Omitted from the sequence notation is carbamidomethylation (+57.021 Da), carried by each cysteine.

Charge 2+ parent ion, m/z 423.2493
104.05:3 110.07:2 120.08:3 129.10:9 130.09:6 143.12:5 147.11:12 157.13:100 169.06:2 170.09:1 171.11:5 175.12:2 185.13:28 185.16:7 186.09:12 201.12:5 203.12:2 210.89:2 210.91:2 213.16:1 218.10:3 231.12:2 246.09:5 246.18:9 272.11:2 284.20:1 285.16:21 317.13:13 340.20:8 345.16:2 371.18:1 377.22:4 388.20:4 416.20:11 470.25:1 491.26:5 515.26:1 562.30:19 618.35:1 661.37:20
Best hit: ALVANMVK
Estimated confidence: very high
Calculated mass: 844.4841 Da | Precursor error: -0.0 ppm | Explained intensity: 89% | Backbone bonds with an ion: 6 of 7 | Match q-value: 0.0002 | Organism: Cupriavidus necator
Identified fragments:
y1: 147.11
y2: 246.18
y3: 377.22
y4: 491.26
y5: 562.30
y6: 661.37
b2: 185.13
b3: 284.20
y1-18: 129.10
y1-17: 130.09
a2: 157.13
int VA-28: 143.12
int VA: 171.11
int LV-28: 185.16
int AN: 186.09
int MV-28: 203.12
int LV: 213.16
int NM-28: 218.10
int MV: 231.12
int NM: 246.09
int VAN: 285.16
int ANM: 317.13
int NMV: 345.16
int VANM: 416.20
immonium M: 104.05

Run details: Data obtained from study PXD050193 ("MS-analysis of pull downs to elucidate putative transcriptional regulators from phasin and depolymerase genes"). The material is from Cupriavidus necator H16. Sample conditions: strain: Re2058/pCB113 (derived from H16); material: promoter pull-down eluate from crude protein extract; medium: mineral salts medium with canola oil and urea; treatment: promoter DNA pull-down. Digestion was done with trypsin. The mass spectrometer was Q Exactive HF. The peak lists were processed by MaxQuant, which moves fragments of known charge to their 1+ m/z.